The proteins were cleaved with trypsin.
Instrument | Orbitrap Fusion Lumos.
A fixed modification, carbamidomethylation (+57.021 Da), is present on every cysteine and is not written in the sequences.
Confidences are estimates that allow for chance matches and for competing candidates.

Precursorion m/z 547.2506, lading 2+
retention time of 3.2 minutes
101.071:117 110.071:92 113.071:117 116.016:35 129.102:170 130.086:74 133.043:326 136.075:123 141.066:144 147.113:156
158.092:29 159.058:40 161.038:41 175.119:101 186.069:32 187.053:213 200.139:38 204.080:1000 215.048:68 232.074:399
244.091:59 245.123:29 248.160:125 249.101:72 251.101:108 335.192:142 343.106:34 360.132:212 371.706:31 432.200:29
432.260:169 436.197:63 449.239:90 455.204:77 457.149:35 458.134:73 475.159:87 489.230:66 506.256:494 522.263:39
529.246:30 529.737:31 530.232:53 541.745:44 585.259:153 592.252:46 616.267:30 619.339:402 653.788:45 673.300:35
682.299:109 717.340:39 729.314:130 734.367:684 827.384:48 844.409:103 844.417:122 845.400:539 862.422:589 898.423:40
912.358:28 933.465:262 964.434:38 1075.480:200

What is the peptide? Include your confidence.
1. CAQDLGNSTK (99%)

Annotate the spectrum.
101.071 (Imm-Q) | 129.102 (y1-H2O) | 130.086 (y1-NH3) | 133.043 (a1) | 147.113 (y1) | 204.080 (a2) | 232.074 (b2) | 244.091 (int. QD) | 248.160 (y2) | 335.192 (y3) | 343.106 (b3-NH3) | 360.132 (b3) | 449.239 (y4) | 457.149 (b4-H2O) | 458.134 (b4-NH3) | 475.159 (b4) | 489.230 (y5-NH3) | 506.256 (y5) | 619.339 (y6) | 717.340 (y7-NH3) | 734.367 (y7) | 844.417 (y8-H2O) | 845.400 (y8-NH3) | 862.422 (y8) | 933.465 (y9)

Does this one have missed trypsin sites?
None present.